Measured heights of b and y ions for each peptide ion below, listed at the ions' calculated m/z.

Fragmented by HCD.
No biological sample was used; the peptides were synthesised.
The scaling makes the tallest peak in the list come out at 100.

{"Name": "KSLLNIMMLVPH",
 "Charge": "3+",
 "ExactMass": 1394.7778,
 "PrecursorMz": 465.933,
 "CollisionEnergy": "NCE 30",
 "peaks": {"253.130": [100, "y2"],"669.429": [44, "b6"],"596.323": [27, "y5"],"556.345": [22, "b5"],"156.077": [16, "y1"],"465.282": [14, "y4"],"352.198": [11, "y3"],"800.470": [10, "b7"],"727.363": [6, "y6"],"442.302": [4, "b4"],"298.665": [3, "y5(2+)"],"931.510": [3, "b8"],"233.145": [2, "y4(2+)"],"329.218": [2, "b3"],"335.218": [2, "b6(2+)"],"364.185": [2, "y6(2+)"],"278.676": [1, "b5(2+)"]}}

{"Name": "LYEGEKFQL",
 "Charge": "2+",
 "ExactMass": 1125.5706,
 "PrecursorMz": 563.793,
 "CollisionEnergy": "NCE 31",
 "peaks": {"850.430": [100, "y7"],"277.155": [61, "b2"],"721.388": [60, "y6"],"1013.494": [34, "y8"],"535.324": [19, "y4"],"132.102": [13, "y1"],"407.229": [8, "y3"],"664.366": [8, "y5"],"867.425": [7, "b7"]}}

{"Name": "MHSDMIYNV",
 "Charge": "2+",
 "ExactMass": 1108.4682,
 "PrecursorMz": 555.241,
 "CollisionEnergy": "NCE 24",
 "peaks": {"715.290": [100, "b6"],"878.354": [52, "b7"],"232.129": [37, "y2"],"992.396": [25, "b8"],"602.206": [23, "b5"],"395.193": [13, "y3"],"118.086": [10, "y1"],"439.680": [6, "b7(2+)"],"496.702": [4, "b8(2+)"],"269.107": [3, "b2"],"471.166": [3, "b4"],"358.149": [2, "b6(2+)"]}}

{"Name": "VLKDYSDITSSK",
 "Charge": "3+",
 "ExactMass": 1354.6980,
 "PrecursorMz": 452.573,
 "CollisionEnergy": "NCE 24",
 "peaks": {"422.225": [100, "y4"],"572.280": [91, "y10(2+)"],"628.822": [91, "y11(2+)"],"821.404": [76, "b7"],"650.336": [34, "y6"],"535.309": [31, "y5"],"321.177": [25, "y3"],"1015.458": [18, "y9"],"411.206": [17, "b7(2+)"],"213.160": [12, "b2"],"234.145": [9, "y2"],"268.158": [9, "y5(2+)"],"147.113": [8, "y1"],"737.368": [8, "y7"],"211.616": [7, "y4(2+)"],"619.345": [6, "b5"],"900.431": [5, "y8"],"934.488": [5, "b8"],"353.692": [4, "b6(2+)"],"456.282": [4, "b4"],"706.377": [4, "b6"],"467.748": [3, "b8(2+)"],"369.187": [2, "y7(2+)"],"518.271": [2, "b9(2+)"]}}

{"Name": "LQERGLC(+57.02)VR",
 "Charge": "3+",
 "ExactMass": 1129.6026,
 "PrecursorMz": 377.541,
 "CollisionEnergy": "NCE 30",
 "peaks": {"509.267": [100, "y8(2+)"],"445.237": [47, "y7(2+)"],"175.119": [17, "y1"],"380.716": [13, "y6(2+)"],"604.324": [13, "y5"],"434.218": [12, "y3"],"274.187": [4, "y2"],"242.150": [2, "b2"],"547.302": [2, "y4"],"584.315": [2, "b5"]}}